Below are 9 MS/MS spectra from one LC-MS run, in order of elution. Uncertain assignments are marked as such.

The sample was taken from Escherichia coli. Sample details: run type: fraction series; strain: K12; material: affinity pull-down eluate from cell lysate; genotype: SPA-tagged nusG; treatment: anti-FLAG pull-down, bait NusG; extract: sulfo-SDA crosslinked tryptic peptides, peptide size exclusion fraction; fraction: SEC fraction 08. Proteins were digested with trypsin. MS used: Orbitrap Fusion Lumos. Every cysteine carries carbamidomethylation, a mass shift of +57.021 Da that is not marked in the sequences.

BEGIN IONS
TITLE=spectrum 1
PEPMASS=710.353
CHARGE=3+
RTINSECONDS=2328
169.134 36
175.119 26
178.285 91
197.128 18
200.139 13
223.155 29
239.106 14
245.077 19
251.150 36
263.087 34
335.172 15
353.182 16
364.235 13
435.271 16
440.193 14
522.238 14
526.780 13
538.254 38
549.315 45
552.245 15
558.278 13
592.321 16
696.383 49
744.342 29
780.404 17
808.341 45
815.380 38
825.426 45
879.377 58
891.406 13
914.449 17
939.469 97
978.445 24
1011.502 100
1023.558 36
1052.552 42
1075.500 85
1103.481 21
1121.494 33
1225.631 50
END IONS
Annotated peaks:
y1+ +R: 175.12
y9+: 1103.48
y9++: 552.25
b8-NH3+: 825.43
Peptide matches: {"IASTANQRIAAAEAEYFM[Oxidation]R": "45%"}
Measured neutral mass: 2128.037 Da

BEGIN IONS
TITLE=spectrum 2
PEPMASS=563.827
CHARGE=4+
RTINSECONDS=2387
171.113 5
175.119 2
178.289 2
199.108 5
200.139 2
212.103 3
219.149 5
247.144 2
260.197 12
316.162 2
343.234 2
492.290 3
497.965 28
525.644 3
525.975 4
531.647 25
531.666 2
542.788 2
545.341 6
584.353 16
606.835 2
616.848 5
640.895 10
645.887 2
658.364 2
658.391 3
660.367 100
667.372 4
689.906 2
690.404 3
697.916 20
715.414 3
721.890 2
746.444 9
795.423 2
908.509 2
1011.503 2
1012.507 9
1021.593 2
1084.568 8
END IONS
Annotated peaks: none
Peptide matches: unidentified
Measured neutral mass: 2251.279 Da

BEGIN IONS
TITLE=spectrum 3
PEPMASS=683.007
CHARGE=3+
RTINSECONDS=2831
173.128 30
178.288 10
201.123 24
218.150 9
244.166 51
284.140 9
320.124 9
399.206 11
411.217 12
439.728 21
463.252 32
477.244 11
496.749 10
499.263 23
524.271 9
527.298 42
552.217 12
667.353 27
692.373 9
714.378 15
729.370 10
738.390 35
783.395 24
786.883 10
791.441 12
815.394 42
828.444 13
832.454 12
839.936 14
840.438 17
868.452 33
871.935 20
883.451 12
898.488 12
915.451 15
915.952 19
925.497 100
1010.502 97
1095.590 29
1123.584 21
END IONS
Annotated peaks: none
Peptide matches: no reliable match
Measured neutral mass: 2045.999 Da

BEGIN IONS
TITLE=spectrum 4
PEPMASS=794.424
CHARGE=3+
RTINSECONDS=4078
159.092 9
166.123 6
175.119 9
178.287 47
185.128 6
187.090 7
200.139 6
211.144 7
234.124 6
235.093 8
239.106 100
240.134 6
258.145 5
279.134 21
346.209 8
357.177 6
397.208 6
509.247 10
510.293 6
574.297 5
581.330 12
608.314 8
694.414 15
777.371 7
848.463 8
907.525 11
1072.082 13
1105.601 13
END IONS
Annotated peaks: none
Peptide matches: unknown
Measured neutral mass: 2380.250 Da

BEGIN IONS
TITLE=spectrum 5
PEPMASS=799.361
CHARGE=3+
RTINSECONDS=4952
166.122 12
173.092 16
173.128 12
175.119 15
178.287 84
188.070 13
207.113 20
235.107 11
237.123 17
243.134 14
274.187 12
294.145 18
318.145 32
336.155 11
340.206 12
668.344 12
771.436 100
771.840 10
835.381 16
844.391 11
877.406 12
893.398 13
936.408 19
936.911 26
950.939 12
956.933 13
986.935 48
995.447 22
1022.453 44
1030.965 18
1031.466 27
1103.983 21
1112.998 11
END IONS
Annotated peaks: none
Peptide matches: none found
Measured neutral mass: 2395.061 Da

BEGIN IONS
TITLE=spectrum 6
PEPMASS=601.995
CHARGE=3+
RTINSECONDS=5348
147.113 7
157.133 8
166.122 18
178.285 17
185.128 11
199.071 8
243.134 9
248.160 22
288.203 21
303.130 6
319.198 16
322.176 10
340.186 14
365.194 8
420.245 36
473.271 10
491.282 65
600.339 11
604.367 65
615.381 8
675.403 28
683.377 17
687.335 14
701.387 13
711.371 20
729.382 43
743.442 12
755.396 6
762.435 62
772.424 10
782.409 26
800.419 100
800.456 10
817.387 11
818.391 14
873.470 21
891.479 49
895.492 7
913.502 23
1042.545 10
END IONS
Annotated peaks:
y1+ +K: 147.11
y3++ +AI: 166.12
y7+: 800.42
y8+ +I: 913.50
b8+: 891.48
y7-H2O+: 782.41
y8-H2O+: 895.49
y13-H2O++: 729.38
b8-H2O+: 873.47
Peptide matches: {"SKIFICAAIPDEQAIK": "70%"}
Measured neutral mass: 1802.963 Da

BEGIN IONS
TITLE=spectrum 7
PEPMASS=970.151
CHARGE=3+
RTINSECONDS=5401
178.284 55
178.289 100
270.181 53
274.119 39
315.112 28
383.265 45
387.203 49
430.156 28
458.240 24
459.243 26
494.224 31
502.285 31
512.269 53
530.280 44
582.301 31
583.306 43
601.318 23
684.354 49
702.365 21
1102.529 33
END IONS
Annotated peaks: none
Peptide matches: unidentified
Measured neutral mass: 2907.431 Da

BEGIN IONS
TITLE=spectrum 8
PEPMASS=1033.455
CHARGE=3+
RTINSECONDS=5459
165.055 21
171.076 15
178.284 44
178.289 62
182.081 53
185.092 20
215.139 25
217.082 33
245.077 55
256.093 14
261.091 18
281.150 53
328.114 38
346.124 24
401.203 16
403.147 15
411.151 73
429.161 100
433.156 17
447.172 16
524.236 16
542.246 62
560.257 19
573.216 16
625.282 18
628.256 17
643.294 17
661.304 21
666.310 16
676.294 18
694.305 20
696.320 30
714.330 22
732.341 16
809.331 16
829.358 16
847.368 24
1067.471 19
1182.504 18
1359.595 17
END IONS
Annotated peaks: none
Peptide matches: no confident match
Measured neutral mass: 3097.343 Da

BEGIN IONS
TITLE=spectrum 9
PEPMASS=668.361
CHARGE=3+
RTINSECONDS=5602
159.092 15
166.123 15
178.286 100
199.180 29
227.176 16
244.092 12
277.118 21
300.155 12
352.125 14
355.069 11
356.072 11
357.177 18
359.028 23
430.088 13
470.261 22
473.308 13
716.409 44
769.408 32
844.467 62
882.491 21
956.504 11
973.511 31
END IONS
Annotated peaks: none
Peptide matches: none found
Measured neutral mass: 2002.061 Da